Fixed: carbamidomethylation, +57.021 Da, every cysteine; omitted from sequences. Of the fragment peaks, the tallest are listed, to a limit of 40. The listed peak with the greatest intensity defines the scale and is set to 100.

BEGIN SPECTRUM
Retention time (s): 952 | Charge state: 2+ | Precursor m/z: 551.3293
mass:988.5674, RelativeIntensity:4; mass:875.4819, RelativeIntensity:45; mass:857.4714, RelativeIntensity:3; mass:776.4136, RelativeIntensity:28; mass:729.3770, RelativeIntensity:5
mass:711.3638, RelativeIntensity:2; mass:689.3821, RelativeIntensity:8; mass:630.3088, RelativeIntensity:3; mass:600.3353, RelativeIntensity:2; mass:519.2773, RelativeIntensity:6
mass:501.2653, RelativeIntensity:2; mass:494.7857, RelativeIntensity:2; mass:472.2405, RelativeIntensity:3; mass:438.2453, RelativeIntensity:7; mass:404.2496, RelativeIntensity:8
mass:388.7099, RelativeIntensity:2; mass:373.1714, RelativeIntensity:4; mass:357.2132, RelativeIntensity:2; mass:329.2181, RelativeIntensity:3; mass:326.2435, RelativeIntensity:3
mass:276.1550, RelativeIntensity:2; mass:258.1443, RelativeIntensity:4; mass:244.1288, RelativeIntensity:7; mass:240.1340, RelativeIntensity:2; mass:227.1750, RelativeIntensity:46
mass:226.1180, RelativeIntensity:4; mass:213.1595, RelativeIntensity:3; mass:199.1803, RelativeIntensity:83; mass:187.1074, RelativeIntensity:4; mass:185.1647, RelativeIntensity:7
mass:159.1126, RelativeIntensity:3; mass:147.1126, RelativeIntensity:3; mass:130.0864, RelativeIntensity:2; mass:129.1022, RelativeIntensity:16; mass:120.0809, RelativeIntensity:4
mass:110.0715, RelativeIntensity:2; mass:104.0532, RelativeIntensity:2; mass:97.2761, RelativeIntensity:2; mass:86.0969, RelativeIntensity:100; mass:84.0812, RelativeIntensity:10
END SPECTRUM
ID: IIVSGIDKEK (confident, 99%)
Mods: none; Elemental formula: C49H88N12O16; Calculated mass: 1100.6441 Da; Precursor mass error: -0.1 ppm; Share of listed intensity explained: 93%; Backbone bonds with an ion: 8 of 9; Source protein: Large ribosomal subunit protein uL6 (rplF, A0AAQ2UDQ9); Residues: 131-140; Organism: Roseburia intestinalis; Precursor neutral mass: 1100.644 Da; Order not fixed by the main ion series: G5-I6
Interpreted peaks:
84.08: immonium K-NH3
86.10: immonium L/I
129.10: y(1)-H2O
130.09: y(1)-NH3
147.11: y(1)
159.11: int. VS-CO
185.16: int. IV-CO
187.11: int. VS
199.18: a(2)
213.16: int. IV
227.18: b(2)
244.13: int. DK
258.14: y(2)-H2O
276.16: y(2)
326.24: b(3)
357.21: int. IDK
373.17: int. DKE
388.71: y(7)^2+
404.25: y(3)
438.25: y(8)^2+
494.79: y(9)^2+
501.27: y(4)-H2O
519.28: y(4)
689.38: y(6)
776.41: y(7)
857.47: y(8)-H2O
875.48: y(8)
988.57: y(9)

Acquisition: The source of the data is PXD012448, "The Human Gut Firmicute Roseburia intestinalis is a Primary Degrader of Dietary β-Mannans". Sample source (organism): Roseburia intestinalis L1-82. Sample details: strain: L1-82; genome: PRJNA30005; medium: YCFA with 0.5% glucose; time: mid-exponential phase. Protease for the digest: trypsin. The fragmentation method was HCD, and the measurements were made on Q Exactive.